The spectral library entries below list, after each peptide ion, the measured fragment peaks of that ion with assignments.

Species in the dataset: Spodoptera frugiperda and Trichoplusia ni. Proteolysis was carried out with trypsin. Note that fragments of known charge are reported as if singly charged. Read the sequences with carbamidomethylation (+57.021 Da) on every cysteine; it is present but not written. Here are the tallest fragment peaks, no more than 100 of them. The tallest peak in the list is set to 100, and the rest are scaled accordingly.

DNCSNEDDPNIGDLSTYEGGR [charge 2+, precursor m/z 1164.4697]
115.087: 1
129.103: 1
132.077: 1
133.043: 19 imm(C(cam))
136.076: 2 imm(Y)
147.113: 1
157.061: 2
158.092: 3 y1-NH3
167.082: 2
175.119: 11 y1
185.055: 4
195.090: 3
202.082: 4 a2
212.068: 3 b2-H2O
212.103: 9 int(PN)
213.051: 2 b2-NH3
220.075: 2 int(CS-CO)
226.083: 2 int(NE-H2O)
229.095: 1
230.077: 15 b2
232.140: 6 y2
244.093: 5 int(NE)
247.104: 9
248.070: 3 int(CS)
272.135: 2 y3-NH3
275.081: 3 int(NC)
281.089: 4
282.072: 6
289.162: 43 y3
299.099: 9
325.186: 5 int(PNI)
331.124: 3 int(SNE)
341.110: 4
344.101: 3
351.094: 3
362.112: 7 a3
368.120: 5
369.103: 4
373.080: 4 b3-NH3
386.130: 8
390.107: 19 b3
400.188: 2
401.176: 2 y4-NH3
418.204: 21 y4
438.124: 2
440.213: 2 int(DPNI)
446.150: 1 int(SNED)
456.133: 2
457.117: 1
474.143: 4 int(NEDD)
477.139: 2 b4
480.208: 2
491.156: 3 int(CSNE)
497.233: 5 int(PNIGD)
526.140: 2
539.123: 2
544.153: 2
555.240: 1
556.140: 5
561.177: 3
573.176: 2 b5-H2O
574.157: 3 b5-NH3
577.146: 2
581.267: 19 y5
588.172: 2
595.163: 2
606.184: 3
612.182: 2
682.315: 20 y6
686.172: 3
689.835: 1 y13^2
703.200: 4 b6-NH3
704.190: 4
720.224: 5 b6
721.214: 7
751.329: 3 y7-H2O
769.347: 35 y7
818.227: 2 b7-NH3
835.247: 2 b7
864.419: 2 y8-H2O
882.431: 46 y8
898.227: 1
915.239: 3
933.260: 2 b8-NH3
950.276: 1 b8
980.441: 2
997.459: 12 y9
1036.476: 3 y10-H2O
1037.463: 3
1054.480: 84 y10
1149.547: 1 y11-H2O
1167.566: 19 y11
1257.436: 1 b11-NH3
1264.589: 2 y12-NH3
1281.608: 6 y12
1361.645: 11
1378.660: 100 y13
1493.682: 9 y14
1608.712: 8 y15
1737.753: 4 y16
Estimated confidence: 99%